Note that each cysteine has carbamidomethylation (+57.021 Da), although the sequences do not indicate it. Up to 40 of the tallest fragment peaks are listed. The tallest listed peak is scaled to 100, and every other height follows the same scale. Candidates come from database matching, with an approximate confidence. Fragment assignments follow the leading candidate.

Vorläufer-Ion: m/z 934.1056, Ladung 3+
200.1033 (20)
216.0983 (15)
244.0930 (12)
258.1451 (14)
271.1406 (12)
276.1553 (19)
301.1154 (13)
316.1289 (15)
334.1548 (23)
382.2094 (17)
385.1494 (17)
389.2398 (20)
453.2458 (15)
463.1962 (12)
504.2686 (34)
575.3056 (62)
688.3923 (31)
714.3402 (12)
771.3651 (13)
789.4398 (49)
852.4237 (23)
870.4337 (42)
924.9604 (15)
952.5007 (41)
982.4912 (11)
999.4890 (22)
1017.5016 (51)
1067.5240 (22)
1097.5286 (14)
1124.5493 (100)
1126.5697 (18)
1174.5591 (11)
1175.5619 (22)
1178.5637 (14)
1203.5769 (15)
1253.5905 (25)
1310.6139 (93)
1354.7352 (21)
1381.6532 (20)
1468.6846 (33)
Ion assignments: 276.16 y2 +EK, 389.24 y3 +I, 504.27 y4 +D, 575.31 y5 +A, 688.39 y6 +I, 789.44 y7 +T, 952.50 y8 +Y, 1067.52 y9 +D, 1124.55 y10 +G, 1253.59 y11 +E, 1310.61 y12 +G, 1381.65 y13 +A, 1468.68 y14 +S, 200.10 b3 +AAG, 271.14 b4 +A, 714.34 b8, 771.37 b9 +G, 870.43 b10 +V, 1017.50 b11 +F, 1203.58 b12 +W, 258.15 y2-18, 453.25 b6-18, 852.42 b10-18, 999.49 b11-18, 216.10 internal GAS, 244.09 internal DQ, 301.12 internal DQG, 316.13 internal WE, 334.15 internal FW, 463.20 internal FWE
Rank 1: AAGASIDQGVFWESAGEGDYTIADIEK
How sure: near certain, 99%
PTMs: none | Monoisotopic mass: 2799.2875 Da | Error: +2.7 ppm | Intensity explained: 85% | Bond coverage: 20 of 26 | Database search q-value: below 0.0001 | Protein match: Chaperone protein HtpG (htpG, Q7N0P4) | Observed mass: 2799.295 Da | Order taken from the database: A1-G3, S5-Q8, E26-K27

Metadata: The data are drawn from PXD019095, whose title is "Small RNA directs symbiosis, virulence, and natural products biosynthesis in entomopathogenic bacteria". The sample was prepared from Photorhabdus laumondii. Cell pellets lysed in deoxycholate buffer, reduced with TCEP, alkylated with chloroacetamide, trypsin digested, desalted on C18 spin columns; nanoLC C18 30 min gradient on Q Exactive Plus, label-free quantification. Protease for the digest: trypsin.